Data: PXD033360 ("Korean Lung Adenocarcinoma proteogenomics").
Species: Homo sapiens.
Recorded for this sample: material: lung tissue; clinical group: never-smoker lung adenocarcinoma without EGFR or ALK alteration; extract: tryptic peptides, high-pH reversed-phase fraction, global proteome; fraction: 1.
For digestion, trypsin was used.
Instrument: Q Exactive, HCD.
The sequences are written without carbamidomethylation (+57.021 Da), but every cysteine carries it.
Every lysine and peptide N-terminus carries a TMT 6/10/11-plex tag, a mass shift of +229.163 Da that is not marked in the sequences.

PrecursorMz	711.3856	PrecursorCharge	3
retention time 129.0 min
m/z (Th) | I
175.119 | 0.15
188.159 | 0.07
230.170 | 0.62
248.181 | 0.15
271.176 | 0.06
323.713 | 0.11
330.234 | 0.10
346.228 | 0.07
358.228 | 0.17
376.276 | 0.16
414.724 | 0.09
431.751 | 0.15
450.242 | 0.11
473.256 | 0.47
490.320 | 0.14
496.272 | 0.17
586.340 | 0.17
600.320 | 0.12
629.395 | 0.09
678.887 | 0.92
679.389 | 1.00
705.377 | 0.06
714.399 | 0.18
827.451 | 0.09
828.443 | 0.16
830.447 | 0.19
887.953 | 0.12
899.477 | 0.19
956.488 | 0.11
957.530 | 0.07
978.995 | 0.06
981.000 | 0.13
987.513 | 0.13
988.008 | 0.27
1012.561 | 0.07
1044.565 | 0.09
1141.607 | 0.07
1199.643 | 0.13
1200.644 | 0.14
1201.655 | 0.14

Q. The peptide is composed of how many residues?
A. Length: 14 residues.

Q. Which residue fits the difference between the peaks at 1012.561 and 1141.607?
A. Subtraction gives 129.046, which matches the residue mass of glutamate (E) (129.043).

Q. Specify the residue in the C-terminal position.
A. Lysine (K)

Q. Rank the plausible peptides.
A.
#1 QDLQNALEESERNK, secure, 99%

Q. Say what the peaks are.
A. 230.170 [intact tag], 323.713 [y3++], 330.234 [a1+], 358.228 [b1+], 376.276 [y1+], 431.751 [y5++], 473.256 [b2+], 490.320 [y2+], 496.272 [y6++], 586.340 [b3+], 629.395 [y3-NH3+], 705.377 [prec-H2O+++], 714.399 [b4+], 828.443 [b5+], 830.447 [y12++], 887.953 [y13++], 899.477 [b6+], 1012.561 [b7+], 1141.607 [b8+]

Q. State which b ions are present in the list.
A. b1, b2, b3, b4, b5, b6, b7 and b8.

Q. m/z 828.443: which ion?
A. The peak at m/z 828.443 is b5+: the first 5 residues (QDLQN), charge 1+.

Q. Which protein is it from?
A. Ankycorbin (RAI14, Q9P0K7), residues 537 to 550.

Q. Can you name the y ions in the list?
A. y1, y2, y3, y5, y6, y12 and y13.